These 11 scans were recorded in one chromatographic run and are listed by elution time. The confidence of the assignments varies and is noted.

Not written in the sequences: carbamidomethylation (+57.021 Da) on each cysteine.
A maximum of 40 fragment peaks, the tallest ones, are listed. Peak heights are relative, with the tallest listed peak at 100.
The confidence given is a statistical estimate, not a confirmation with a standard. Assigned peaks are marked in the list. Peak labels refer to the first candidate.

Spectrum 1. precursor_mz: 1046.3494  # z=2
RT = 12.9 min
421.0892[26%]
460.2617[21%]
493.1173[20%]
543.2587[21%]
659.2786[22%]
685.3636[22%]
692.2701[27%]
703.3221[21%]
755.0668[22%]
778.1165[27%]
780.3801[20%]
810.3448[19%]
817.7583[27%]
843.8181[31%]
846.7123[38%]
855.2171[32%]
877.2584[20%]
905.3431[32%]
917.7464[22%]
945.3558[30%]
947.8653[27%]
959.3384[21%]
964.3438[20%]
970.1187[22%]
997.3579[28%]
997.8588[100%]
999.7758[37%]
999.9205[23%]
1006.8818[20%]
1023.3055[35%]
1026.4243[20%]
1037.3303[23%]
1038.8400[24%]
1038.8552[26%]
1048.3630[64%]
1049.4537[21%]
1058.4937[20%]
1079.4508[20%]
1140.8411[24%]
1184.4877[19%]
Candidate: no confident match

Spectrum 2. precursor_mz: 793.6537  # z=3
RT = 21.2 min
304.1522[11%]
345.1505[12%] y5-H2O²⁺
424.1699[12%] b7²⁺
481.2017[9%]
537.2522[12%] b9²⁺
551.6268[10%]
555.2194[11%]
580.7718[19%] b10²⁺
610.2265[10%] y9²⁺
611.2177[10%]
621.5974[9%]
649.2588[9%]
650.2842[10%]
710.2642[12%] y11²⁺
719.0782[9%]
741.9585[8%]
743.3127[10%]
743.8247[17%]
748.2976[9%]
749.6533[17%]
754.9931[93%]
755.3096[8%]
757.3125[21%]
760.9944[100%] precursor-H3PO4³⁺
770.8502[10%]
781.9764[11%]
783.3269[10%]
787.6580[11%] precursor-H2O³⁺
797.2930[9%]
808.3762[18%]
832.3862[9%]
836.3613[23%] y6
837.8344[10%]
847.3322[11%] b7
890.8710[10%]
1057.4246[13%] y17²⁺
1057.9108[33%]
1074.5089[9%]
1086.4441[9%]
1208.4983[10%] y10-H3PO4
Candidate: HQVHDDDLLSSS[+79.9663]EEECKDR - 35% or HQVHDDDLLSS[+79.9663]SEEECKDR - 30% or other - 35%
These differ only in where the modification sits.

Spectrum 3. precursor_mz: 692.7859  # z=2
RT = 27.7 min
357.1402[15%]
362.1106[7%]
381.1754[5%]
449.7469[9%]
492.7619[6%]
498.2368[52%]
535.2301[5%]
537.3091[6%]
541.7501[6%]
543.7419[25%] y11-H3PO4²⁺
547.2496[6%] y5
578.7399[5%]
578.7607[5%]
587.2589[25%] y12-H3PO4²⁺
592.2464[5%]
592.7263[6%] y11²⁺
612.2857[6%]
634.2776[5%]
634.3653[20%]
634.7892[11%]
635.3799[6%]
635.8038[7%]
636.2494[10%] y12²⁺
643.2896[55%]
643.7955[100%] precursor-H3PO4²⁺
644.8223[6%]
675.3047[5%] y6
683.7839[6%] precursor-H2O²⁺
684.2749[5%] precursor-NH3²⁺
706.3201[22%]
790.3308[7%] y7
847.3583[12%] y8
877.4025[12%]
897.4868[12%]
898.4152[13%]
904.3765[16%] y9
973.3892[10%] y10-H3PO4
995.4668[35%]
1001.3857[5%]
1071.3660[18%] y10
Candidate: LSLS[+79.9663]GGDQEDAGR - 99%

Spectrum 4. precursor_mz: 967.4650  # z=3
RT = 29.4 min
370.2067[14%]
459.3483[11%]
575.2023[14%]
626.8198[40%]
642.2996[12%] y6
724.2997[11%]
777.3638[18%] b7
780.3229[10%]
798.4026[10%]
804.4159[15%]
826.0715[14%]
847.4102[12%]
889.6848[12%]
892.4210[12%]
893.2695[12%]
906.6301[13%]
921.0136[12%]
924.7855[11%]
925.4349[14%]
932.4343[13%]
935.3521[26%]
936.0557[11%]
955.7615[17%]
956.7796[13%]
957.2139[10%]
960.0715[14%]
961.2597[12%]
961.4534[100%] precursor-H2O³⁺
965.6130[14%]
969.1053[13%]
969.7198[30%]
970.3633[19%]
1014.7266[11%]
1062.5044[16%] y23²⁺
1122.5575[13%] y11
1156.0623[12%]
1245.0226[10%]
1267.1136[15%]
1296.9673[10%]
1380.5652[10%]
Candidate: EPAENVHGAGGGAFPASQTPSKPASADGHR - 50% or other - 50%

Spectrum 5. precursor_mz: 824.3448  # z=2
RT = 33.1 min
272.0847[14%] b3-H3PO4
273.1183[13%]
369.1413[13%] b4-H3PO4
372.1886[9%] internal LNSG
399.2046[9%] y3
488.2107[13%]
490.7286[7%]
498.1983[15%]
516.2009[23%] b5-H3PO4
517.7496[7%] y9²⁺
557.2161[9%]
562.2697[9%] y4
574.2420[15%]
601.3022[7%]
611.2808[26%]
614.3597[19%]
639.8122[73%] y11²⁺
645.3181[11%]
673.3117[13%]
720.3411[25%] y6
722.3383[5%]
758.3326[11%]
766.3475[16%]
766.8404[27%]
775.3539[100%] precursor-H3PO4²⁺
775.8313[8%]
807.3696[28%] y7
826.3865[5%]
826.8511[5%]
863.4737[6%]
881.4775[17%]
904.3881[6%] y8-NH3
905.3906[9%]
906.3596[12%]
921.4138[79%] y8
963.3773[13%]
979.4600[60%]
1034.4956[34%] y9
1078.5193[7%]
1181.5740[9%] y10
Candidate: SS[+79.9663]DPFLNSGTYHSR - 70% or S[+79.9663]SDPFLNSGTYHSR - 25%
These differ only in where the modification sits.

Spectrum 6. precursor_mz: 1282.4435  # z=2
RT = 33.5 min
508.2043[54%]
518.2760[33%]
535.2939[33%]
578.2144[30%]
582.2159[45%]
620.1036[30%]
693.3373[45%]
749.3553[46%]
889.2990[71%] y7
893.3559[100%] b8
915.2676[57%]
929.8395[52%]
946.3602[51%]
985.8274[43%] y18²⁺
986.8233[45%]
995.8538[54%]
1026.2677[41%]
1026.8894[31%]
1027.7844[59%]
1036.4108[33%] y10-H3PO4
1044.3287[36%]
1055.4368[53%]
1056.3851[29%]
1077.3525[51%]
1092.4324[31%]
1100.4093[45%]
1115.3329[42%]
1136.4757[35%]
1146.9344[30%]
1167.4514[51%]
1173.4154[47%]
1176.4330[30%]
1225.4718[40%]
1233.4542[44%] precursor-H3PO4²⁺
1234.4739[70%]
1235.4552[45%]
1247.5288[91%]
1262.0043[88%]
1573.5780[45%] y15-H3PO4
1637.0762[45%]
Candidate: SEVYDPSDPTGS[+79.9663]DSSAPGS[+79.9663]S[+79.9663]PER - 35% or SEVYDPSDPT[+79.9663]GSDSSAPGS[+79.9663]S[+79.9663]PER - 10% or other - 55%
These differ only in where the modification sits.

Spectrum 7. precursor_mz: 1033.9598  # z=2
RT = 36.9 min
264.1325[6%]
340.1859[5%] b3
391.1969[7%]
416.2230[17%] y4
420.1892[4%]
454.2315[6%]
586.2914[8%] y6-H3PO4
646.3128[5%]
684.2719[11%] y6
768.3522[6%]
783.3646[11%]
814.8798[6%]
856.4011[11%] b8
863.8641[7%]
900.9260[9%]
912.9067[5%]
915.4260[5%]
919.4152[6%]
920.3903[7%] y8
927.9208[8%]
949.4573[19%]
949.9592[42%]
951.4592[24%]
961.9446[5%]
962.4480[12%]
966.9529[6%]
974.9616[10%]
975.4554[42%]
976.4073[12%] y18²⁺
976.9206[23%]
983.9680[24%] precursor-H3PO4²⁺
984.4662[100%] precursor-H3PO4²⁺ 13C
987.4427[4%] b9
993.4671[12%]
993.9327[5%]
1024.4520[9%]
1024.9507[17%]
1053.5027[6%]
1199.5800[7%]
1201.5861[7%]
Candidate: IPEINSSDMSAHVTS[+79.9663]PSGR at M+2 - 75% or IPEINSSDMSAHVT[+79.9663]SPSGR at M+2 - 10% or other - 15%
These differ only in where the modification sits.

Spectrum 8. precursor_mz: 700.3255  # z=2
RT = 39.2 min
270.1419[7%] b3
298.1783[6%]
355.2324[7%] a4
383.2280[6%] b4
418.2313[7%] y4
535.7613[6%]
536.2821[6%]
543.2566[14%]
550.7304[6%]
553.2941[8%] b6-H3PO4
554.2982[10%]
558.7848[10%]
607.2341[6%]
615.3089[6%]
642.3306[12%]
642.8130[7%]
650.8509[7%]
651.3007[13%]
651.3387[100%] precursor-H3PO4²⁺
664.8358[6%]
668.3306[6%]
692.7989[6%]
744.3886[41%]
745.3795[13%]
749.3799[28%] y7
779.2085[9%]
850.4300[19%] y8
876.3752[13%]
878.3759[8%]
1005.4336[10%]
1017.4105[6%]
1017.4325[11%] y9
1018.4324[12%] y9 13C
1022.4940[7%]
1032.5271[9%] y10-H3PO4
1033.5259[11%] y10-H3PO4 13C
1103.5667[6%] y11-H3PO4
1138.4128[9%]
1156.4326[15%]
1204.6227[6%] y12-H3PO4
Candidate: PTALS[+79.9663]TPSFSSPK - 90% or PTALST[+79.9663]PSFSSPK - 5%
These differ only in where the modification sits.

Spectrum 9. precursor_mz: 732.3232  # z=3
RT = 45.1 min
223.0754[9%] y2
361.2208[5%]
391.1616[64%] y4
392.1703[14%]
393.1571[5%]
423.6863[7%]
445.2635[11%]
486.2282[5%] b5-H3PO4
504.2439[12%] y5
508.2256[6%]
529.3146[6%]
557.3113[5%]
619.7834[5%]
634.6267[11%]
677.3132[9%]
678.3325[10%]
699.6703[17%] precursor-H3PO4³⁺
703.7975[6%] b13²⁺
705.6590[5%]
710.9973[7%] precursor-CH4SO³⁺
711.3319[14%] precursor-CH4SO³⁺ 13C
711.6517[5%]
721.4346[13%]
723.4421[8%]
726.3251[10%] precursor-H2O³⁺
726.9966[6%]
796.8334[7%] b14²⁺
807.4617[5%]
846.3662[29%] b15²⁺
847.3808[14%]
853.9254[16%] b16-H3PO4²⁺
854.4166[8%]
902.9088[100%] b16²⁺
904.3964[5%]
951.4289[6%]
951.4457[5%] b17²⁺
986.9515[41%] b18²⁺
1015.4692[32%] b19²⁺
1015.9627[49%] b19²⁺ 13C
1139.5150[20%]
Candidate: LS[+79.9663]SESHHGGSPIHWVLPAGM[+15.9949] - 25% or LSSES[+79.9663]HHGGSPIHWVLPAGM[+15.9949] - 25% or LSS[+79.9663]ESHHGGSPIHWVLPAGM[+15.9949] - 20% or LSSESHHGGS[+79.9663]PIHWVLPAGM[+15.9949] - 20%
These differ only in where the modification sits.

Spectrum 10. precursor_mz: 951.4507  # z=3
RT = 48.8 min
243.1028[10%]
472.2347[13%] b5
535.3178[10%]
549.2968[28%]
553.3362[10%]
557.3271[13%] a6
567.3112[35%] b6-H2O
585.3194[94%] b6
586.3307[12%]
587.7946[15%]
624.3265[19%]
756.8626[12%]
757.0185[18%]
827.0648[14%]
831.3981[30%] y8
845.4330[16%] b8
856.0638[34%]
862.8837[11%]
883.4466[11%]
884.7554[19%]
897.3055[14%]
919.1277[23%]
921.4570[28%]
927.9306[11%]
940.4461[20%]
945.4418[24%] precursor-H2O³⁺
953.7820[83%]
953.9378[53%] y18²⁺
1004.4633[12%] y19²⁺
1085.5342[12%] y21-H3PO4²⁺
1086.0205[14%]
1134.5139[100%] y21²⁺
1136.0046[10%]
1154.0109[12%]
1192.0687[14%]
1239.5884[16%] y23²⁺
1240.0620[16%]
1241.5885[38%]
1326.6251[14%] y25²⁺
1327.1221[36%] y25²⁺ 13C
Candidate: TVSSPIPYTPSPSSSRPIS[+79.9663]PGLSYASH - 55% or TVSSPIPYTPS[+79.9663]PSSSRPISPGLSYASH - 15% or TVSSPIPYTPSPSSS[+79.9663]RPISPGLSYASH - 5% or TVSSPIPYTPSPSS[+79.9663]SRPISPGLSYASH - 5% or other - 20%
These differ only in where the modification sits.

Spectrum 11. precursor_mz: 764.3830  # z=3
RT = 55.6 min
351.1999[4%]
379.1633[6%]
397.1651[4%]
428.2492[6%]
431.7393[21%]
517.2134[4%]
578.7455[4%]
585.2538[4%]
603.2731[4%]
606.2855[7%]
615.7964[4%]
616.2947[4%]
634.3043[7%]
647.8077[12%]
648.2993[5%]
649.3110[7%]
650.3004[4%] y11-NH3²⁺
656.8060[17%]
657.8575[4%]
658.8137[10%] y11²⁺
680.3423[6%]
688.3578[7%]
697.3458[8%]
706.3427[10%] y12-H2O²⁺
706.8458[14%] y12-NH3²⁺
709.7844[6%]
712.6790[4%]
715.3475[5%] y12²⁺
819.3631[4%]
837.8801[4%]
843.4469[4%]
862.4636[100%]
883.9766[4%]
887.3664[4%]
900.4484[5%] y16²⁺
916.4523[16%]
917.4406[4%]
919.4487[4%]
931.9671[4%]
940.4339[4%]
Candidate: YNITPSSVINFGALICGT[+79.9663]RK - 35% or other - 65%

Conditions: Material from Homo sapiens was analysed. enzyme=trypsin. Tandem mass spectra were obtained on autoflex.